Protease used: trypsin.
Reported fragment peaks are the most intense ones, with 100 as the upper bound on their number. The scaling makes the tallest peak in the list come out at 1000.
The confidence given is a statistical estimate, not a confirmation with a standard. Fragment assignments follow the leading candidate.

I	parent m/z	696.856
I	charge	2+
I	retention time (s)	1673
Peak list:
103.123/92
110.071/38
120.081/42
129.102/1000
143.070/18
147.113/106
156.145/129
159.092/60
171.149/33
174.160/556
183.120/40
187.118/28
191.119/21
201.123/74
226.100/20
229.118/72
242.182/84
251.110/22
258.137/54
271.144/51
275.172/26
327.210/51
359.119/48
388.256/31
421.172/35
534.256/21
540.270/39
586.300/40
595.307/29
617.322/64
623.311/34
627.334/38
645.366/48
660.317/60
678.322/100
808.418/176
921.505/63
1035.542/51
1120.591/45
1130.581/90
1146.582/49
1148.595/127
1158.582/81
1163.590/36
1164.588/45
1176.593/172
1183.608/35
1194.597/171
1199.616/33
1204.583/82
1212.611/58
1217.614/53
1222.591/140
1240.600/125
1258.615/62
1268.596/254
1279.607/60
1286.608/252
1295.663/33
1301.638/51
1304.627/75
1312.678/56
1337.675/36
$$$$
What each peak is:
mz,ion
129.102,y1-H2O
147.113,y1
201.123,a2
229.118,b2
275.172,y2
388.256,y3
645.366,y5
808.418,y6
921.505,y7
1035.542,y8
1146.582,y9-H2O
1164.588,y9
1279.607,y10
Match: IDENLYEQIQK
Assignment confidence: 0.90
Alternatives: none found
Molecular formula: C61H97N15O22
Calculated monoisotopic mass: 1391.6933 Da
Matched intensity: 32%
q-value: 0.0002